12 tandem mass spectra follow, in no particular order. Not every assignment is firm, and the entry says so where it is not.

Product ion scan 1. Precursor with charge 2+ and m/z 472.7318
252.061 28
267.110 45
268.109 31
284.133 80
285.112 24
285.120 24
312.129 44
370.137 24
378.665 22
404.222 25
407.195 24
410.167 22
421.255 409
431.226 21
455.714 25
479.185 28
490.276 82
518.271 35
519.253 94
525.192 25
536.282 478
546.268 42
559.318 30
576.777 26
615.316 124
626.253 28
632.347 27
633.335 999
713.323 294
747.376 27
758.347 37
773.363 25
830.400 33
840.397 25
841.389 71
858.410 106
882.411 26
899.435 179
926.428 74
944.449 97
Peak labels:
m/z 421.255: y3 +FVR
m/z 518.271: y4 +N[-17.0265]
m/z 615.316: y5 +P
m/z 830.400: y7 +TN
m/z 404.222: y3-NH3
m/z 407.195: y7-NH3++
m/z 312.129: b3-H2O
m/z 410.167: b4-NH3
Leading candidate: NTNPN[-17.0265]FVR - weak
Neutral mass: 943.449 Da

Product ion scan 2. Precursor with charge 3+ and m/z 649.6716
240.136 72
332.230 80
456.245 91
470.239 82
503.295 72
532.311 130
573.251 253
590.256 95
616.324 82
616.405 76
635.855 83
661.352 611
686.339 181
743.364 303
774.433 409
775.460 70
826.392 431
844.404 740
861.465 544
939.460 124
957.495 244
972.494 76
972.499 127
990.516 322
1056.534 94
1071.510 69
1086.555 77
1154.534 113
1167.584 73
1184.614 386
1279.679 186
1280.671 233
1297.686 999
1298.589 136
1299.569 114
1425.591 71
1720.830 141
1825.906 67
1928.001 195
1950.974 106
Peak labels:
m/z 332.230: y2 +K[+57.0215]K
m/z 532.311: y4 +EA
m/z 661.352: y5 +E
m/z 774.433: y6 +L
m/z 861.465: y7 +S
m/z 990.516: y8 +E
m/z 573.251: b5
m/z 686.339: b6 +L
m/z 743.364: b7 +G
m/z 844.404: b8 +T
m/z 957.495: b9 +I
m/z 972.499: y8-H2O
m/z 1086.555: y9-NH3
m/z 826.392: b8-H2O
m/z 470.239: b9-H2O++
Leading candidate: KVDDDLGTIESLEEAK[+57.0215]K - moderate; alternatively KVDDDLGTIESLEEAKK[+57.0215] - very weak
Same sequence; the site is what is uncertain.
Neutral mass: 1945.993 Da

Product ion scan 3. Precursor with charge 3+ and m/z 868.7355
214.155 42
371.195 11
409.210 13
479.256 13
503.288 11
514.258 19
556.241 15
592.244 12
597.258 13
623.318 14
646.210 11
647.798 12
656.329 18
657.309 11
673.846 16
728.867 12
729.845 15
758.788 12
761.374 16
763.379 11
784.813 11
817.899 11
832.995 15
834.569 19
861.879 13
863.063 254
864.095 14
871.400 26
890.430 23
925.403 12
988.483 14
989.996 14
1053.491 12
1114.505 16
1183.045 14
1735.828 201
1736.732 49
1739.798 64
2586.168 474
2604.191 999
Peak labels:
m/z 503.288: y4
m/z 761.374: y6 +EE
m/z 890.430: y7 +E
m/z 988.483: y16++
m/z 371.195: b3 +QLE
m/z 214.155: a2
m/z 863.063: parent-NH3+++
Leading candidate: QLEEEKN[+0.9840]SLQEQQEEEEEARK - weak; alternatively QLEEEKNSLQEQQEEEEEARK via the M+1 peak - very weak; alternatively QLEEEKNSLQ[+0.9840]EQQEEEEEARK - very weak; alternatively QLEEEKNSLQEQ[+0.9840]QEEEEEARK - very weak
Neutral mass: 2603.185 Da

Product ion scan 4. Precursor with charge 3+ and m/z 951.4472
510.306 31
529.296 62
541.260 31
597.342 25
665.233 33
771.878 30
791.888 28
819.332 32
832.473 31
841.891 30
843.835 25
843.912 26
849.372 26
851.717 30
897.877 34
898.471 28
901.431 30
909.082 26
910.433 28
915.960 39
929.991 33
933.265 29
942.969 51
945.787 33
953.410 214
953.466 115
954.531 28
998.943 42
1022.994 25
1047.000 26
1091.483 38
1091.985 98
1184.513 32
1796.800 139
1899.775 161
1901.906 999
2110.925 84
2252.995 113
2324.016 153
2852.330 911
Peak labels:
m/z 998.943: y19++
m/z 2110.925: y21 +GG
m/z 1091.483: y22++ +A
m/z 2252.995: y23 +A
m/z 2324.016: y24 +A
m/z 529.296: b5
m/z 843.912: b20++
m/z 942.969: b22++ +TP
m/z 2852.330: parent
Leading candidate: TSIVQAAAGGGTGGGSNN[+0.9840]GKTPVC[+57.0215]HQC[+57.0215]HK - moderate; alternatively TSIVQAAAGGGTGGGSN[+0.9840]NGKTPVC[+57.0215]HQC[+57.0215]HK - very weak
Same sequence; the site is what is uncertain.
Neutral mass: 2851.320 Da

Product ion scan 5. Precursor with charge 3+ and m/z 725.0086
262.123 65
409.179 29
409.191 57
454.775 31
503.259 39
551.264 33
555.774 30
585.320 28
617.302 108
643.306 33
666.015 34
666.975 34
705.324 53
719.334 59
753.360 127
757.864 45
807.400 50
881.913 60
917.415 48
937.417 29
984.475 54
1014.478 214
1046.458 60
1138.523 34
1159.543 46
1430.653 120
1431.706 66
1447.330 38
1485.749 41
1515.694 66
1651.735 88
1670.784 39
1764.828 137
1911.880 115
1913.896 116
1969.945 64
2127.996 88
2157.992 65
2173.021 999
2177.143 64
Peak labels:
m/z 503.259: y5
m/z 617.302: y6 +N
m/z 1014.478: y9 +PYH
m/z 1651.735: y14
m/z 1764.828: y15 +L
m/z 1911.880: y16 +F
m/z 262.123: b2 +[+57.0215]-FG
m/z 409.191: b3 +F
m/z 917.415: b7
m/z 1046.458: b8 +E
m/z 1159.543: b9 +L
m/z 1670.784: b13
m/z 555.774: y10-NH3++
m/z 719.334: parent-NH3+++
m/z 2173.021: parent
Leading candidate: [+57.0215]-FGFLHEEELPYHNAAADR - very weak
Neutral mass: 2172.004 Da

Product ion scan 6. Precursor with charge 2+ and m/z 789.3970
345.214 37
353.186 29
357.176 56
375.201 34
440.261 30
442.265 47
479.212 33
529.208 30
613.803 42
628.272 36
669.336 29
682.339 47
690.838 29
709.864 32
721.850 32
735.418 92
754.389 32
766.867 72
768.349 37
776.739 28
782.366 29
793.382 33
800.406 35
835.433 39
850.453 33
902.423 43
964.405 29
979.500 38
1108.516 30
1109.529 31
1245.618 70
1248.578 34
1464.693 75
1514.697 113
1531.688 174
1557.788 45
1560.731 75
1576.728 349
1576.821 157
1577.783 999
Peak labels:
m/z 735.418: y6
m/z 850.453: y7 +D
m/z 979.500: y8 +E
m/z 1108.516: y9 +E
m/z 1464.693: y12 +ENI
m/z 357.176: b3 +IEN
m/z 1577.783: parent
m/z 1109.529: y9 13C
Leading candidate: IENIEEDFRDGLK - strong
Theoretical neutral mass: 1576.7733 Da | Error: +3.9 ppm | Neutral mass: 1576.779 Da | Specificity: one end was not made by the enzyme

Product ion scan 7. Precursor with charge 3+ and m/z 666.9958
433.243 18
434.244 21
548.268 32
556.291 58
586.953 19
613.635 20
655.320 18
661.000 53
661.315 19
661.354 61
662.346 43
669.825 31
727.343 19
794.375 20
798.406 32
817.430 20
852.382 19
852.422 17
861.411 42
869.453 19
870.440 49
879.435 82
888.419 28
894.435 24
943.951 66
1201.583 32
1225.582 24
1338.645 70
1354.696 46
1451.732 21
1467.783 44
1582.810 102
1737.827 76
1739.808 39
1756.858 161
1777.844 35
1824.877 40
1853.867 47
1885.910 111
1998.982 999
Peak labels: no assignments
Leading candidate: unknown
Neutral mass: 1997.966 Da

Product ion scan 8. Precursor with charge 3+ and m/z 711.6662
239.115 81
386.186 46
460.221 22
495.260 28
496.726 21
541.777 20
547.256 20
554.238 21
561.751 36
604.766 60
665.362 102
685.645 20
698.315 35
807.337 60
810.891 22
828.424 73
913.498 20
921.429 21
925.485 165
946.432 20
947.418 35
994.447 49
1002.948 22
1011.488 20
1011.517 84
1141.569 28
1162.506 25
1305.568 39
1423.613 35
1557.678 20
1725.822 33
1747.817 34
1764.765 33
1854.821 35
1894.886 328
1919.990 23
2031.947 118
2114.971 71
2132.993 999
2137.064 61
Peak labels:
m/z 495.260: y4
m/z 665.362: y6 +GL
m/z 828.424: y7 +Y
m/z 925.485: y8 +P
m/z 1141.569: y10 +ES
m/z 1747.817: y14
m/z 1894.886: y15 +F
m/z 2031.947: y16 +H
m/z 239.115: b2 +TH
m/z 386.186: b3 +F
m/z 807.337: b6 +EYE
m/z 496.726: b7++ +K[+57.0215]
m/z 604.766: b9++ +ES
m/z 1305.568: b10 +P
m/z 1854.821: b15-H2O
m/z 2132.993: parent
Leading candidate: THFEYEK[+57.0215]ESPYGLSFNK - weak; alternatively THFE[+57.0215]YEKESPYGLSFNK - very weak
Same sequence; the site is what is uncertain.
Neutral mass: 2131.977 Da

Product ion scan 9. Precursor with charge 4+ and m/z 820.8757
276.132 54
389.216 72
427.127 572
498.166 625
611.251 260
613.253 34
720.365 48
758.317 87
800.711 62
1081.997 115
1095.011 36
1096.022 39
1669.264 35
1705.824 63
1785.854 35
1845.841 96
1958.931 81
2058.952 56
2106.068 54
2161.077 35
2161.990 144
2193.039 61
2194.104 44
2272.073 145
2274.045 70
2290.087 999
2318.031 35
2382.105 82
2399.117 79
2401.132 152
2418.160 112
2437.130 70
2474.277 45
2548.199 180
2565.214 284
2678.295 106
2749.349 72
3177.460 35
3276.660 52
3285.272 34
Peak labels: no assignments
Leading candidate: none found
Neutral mass: 3279.474 Da

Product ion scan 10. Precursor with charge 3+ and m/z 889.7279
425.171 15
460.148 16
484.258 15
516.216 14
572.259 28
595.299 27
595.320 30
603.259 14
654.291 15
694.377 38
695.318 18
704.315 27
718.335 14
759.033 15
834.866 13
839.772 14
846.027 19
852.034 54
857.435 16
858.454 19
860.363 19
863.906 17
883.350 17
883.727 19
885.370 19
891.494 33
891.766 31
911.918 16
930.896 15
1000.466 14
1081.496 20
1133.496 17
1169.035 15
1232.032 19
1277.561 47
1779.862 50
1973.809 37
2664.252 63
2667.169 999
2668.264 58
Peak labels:
m/z 595.299: y4
m/z 694.377: y5 +V
m/z 857.435: y6 +Y
m/z 1277.561: y19++
m/z 852.034: y19+++
m/z 572.259: b9++
m/z 704.315: b11++ +YT
m/z 1973.809: b15
m/z 695.318: b11-H2O++
m/z 883.727: parent-H2O+++
m/z 2667.169: parent
Leading candidate: LPEEEFGH[+57.0215]FYTQDC[+57.0215]YVFLC[+57.0215]R - very weak; alternatively LPE[+57.0215]EEFGHFYTQDC[+57.0215]YVFLC[+57.0215]R - very weak; alternatively LPEE[+57.0215]EFGHFYTQDC[+57.0215]YVFLC[+57.0215]R - very weak; alternatively LPEEE[+57.0215]FGHFYTQDC[+57.0215]YVFLC[+57.0215]R - very weak
Same sequence; the site is what is uncertain.
Neutral mass: 2666.162 Da

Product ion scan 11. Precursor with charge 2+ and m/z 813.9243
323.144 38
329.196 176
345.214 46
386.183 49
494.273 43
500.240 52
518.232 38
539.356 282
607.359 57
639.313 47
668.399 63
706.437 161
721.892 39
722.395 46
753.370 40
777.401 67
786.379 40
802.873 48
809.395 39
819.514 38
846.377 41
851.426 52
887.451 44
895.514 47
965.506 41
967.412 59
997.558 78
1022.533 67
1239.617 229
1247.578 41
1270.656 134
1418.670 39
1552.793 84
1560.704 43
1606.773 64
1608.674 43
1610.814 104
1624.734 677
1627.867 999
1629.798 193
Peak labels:
m/z 539.356: y5
m/z 668.399: y6 +E
m/z 997.558: y9 +TDL
m/z 1270.656: y12 +GSE
m/z 329.196: a2
Leading candidate: [+57.0215]-WIGSETDLEPPVVK - weak
Neutral mass: 1625.834 Da

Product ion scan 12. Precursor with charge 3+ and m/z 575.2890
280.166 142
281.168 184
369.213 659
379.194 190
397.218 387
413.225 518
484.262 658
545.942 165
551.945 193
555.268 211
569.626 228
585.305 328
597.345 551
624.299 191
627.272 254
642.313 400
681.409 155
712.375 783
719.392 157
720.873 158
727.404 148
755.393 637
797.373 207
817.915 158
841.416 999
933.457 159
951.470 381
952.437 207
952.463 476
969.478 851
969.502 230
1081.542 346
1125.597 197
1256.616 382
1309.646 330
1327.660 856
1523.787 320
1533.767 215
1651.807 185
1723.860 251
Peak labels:
m/z 413.225: y3 +HTR
m/z 484.262: y4 +A
m/z 597.345: y5 +L
m/z 712.375: y6 +D
m/z 841.416: y7 +E
m/z 969.478: y8 +Q
m/z 585.305: y10++ +SL
m/z 1256.616: y11 +S
m/z 1327.660: y12 +A
m/z 720.873: y13++ +L
m/z 1523.787: y14 +T[-18.0106]
m/z 555.268: b6
m/z 642.313: b7 +S
m/z 755.393: b8 +L
m/z 951.470: y8-H2O
m/z 952.437: y8-NH3
m/z 1309.646: y12-H2O
m/z 817.915: y15-H2O++
m/z 379.194: b4-H2O
m/z 624.299: b7-H2O
m/z 569.626: parent-NH3+++
m/z 1723.860: parent
Leading candidate: AET[-18.0106]LASSLQEDLAHTR - weak; alternatively AE[-18.0106]TLASSLQEDLAHTR - very weak
Same sequence; the site is what is uncertain.
Neutral mass: 1722.845 Da

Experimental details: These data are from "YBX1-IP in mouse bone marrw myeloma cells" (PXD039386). The sample derives from Mus musculus. Cell lysis, YBX1 immunoprecipitation, SDS-PAGE, in-gel reduction (DTT), alkylation (iodoacetamide) and trypsin digestion, peptide extraction with acetonitrile/formic acid; LC-MS/MS on Q Exactive HF. Conditions of this sample: material: bone marrow myeloma cells; treatment: immunoprecipitation with anti-YBX1 antibody; extract: YBX1 immunoprecipitate, in-gel trypsin digest. Proteins were subjected to digestion with trypsin. The mass spectrometer used was Q Exactive HF, with CID as the fragmentation method.